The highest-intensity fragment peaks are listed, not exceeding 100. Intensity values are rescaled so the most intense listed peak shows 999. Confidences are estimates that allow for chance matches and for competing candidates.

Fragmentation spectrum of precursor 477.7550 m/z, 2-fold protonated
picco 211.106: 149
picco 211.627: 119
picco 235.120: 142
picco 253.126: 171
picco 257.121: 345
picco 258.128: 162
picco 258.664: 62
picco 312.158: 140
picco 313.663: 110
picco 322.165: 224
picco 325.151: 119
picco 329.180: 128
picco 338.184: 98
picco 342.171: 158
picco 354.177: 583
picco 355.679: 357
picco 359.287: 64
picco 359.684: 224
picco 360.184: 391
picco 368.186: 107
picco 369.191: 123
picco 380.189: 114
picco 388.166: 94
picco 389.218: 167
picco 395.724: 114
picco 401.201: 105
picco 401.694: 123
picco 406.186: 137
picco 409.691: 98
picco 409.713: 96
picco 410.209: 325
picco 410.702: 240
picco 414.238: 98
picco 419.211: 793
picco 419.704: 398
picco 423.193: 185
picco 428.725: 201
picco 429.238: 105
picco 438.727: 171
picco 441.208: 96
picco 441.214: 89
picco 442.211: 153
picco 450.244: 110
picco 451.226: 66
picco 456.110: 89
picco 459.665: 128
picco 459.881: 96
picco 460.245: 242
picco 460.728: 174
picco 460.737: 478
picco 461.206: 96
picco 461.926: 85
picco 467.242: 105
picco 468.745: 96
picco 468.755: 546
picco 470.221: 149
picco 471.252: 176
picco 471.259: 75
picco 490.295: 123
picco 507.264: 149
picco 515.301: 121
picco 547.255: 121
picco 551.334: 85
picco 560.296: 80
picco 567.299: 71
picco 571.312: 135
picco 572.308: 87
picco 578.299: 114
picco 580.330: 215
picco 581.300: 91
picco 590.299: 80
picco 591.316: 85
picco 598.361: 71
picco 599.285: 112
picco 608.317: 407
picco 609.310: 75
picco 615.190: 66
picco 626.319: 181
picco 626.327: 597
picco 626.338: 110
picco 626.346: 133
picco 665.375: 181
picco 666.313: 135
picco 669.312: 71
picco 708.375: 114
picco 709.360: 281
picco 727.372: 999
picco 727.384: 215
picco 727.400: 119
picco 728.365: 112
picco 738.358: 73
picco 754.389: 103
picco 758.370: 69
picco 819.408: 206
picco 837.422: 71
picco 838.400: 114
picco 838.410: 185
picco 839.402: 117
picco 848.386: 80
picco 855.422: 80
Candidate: VQTGKSPHT (0.99)
Mods: none; Formula: C40H67N13O14; Monoisotopic mass: 953.4930 Da; Precursor error: +2.5 ppm; Share of listed intensity explained: 37%; Bond coverage: 6 of 8; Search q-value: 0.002; Protein: Solute carrier family 22 member 1 (Slc22a1, O08966); Protein's organism: Mus musculus; Observed mass: 953.495 Da; Residues whose order the peaks leave open: G4-K5, H8-T9
Assigned peaks: b2-NH3 = 211.106, y2 = 257.121, b3-NH3 = 312.158, y6^2+ = 313.663, b3 = 329.180, y3 = 354.177, y7-NH3^2+ = 355.679, b4-H2O = 368.186, b8-NH3^2+ = 409.713, y8-H2O^2+ = 419.211, y8-NH3^2+ = 419.704, y4-H2O = 423.193, y4 = 441.208, internal KSPH = 450.244, prec-H2O^2+ = 468.745, y6-H2O = 608.317, y6-NH3 = 609.310, y6 = 626.327, y7-H2O = 709.360, y7 = 727.372, y8-H2O = 837.422, y8-NH3 = 838.400, y8-NH3 isotope = 839.402, y8 = 855.422

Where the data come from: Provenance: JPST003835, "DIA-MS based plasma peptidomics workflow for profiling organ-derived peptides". The biological material was derived from Mus musculus. Experimental condition: material: kidney; extract: endogenous peptide extract. Protease digestion: not performed. Instrument used: timsTOF HT.